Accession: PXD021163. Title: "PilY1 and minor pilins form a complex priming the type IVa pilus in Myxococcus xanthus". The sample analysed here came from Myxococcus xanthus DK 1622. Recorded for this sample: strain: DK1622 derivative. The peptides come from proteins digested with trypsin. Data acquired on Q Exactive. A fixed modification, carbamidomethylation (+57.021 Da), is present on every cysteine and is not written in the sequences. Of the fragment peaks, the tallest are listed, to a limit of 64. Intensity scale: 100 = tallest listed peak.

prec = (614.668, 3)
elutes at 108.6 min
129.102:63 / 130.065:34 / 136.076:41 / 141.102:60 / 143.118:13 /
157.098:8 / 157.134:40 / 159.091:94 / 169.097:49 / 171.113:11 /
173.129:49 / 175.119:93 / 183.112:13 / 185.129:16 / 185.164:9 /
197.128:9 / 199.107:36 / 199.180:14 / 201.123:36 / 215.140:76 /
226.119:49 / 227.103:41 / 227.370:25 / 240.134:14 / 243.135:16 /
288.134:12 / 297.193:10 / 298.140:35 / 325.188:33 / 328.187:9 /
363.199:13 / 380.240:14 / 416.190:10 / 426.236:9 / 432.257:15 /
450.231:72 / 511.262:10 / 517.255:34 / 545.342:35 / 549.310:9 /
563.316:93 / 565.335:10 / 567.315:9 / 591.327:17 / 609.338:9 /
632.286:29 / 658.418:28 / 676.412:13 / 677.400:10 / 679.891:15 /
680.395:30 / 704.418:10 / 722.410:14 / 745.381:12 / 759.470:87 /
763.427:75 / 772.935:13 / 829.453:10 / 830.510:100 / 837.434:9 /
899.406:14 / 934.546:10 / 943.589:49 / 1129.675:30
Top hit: APEWGATWLATLLKER, very high
Modified residues: none
Elemental formula: C86H132N22O23
Monoisotopic mass: 1840.9836 Da
Share of listed intensity explained: 38%
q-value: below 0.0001
Taxon: Myxococcus xanthus
Observed mass: 1840.982 Da
Residues the ladder does not order: A1-P2, G5-T7, T11-L12, K14-E15
Peaks accounted for:
129.102:63 ? / 130.065:34 ? / 136.076:41 ? / 141.102:60 a2 / 143.118:13 ? /
157.098:8 ? / 157.134:40 ? / 159.091:94 W immonium / 169.097:49 b2 / 171.113:11 ? /
173.129:49 ? / 175.119:93 y1 / 183.112:13 ? / 185.129:16 ? / 185.164:9 ? /
197.128:9 ? / 199.107:36 ? / 199.180:14 ? / 201.123:36 ? / 215.140:76 ? /
226.119:49 ? / 227.103:41 ? / 227.370:25 ? / 240.134:14 ? / 243.135:16 ? /
288.134:12 ? / 297.193:10 ? / 298.140:35 b3 / 325.188:33 ? / 328.187:9 ? /
363.199:13 ? / 380.240:14 y6^2 / 416.190:10 WGAT internal / 426.236:9 ? / 432.257:15 y3 /
450.231:72 ? / 511.262:10 ? / 517.255:34 ? / 545.342:35 y4 / 549.310:9 ? /
563.316:93 ? / 565.335:10 y9^2 / 567.315:9 ? / 591.327:17 ? / 609.338:9 ? /
632.286:29 ? / 658.418:28 ? / 676.412:13 ? / 677.400:10 ? / 679.891:15 y12^2 /
680.395:30 ? / 704.418:10 ? / 722.410:14 ? / 745.381:12 ? / 759.470:87 y6 /
763.427:75 ? / 772.935:13 y13^2 / 829.453:10 ? / 830.510:100 y7 / 837.434:9 ? /
899.406:14 b8 / 934.546:10 ? / 943.589:49 y8 / 1129.675:30 y9
Likely interfering peptide: EIPQVLGGLGISILSTSR, 3+, precursor 614.02. Ions: 243.135 b2; 363.199 y3; 450.231 y4; 563.316 y5; 567.315 b5; 680.395 b6; 763.427 y7